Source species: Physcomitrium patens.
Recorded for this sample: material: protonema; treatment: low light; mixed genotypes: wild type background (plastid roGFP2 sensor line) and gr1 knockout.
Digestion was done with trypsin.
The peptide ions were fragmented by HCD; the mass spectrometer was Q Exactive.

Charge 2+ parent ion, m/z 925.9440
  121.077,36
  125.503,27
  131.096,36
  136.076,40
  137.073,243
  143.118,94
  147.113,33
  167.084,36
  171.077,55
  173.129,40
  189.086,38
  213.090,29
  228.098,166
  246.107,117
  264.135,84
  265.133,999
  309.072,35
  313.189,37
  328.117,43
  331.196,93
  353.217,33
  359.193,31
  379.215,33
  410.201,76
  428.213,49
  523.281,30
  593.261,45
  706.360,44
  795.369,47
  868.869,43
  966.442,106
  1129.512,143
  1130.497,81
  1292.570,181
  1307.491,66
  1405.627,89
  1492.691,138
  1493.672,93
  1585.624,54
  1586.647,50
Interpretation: STGISLYYEMTEESLK
Assignment confidence: secure
Modified residues: none
Chemical formula: C81H127N17O30S
Precursor error: +4.3 ppm
Matched intensity: 33%
Bond coverage: 8 of 15
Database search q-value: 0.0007
Organism: Physcomitrium patens
Observed mass: 1849.873 Da
Order not shown by the fragments: S1-T2, S5-L6, E9-M10, T11-L15
Assignments:
  147.113 y1
  706.360 y6
  966.442 y8
  1129.512 y9
  1292.570 y10
  1492.691 y12
  189.086 b2
  246.107 b3
  359.193 b4
  171.077 b2-H2O
  228.098 b3-H2O
  428.213 b5-H2O
  331.196 a4
  136.076 imm(Y)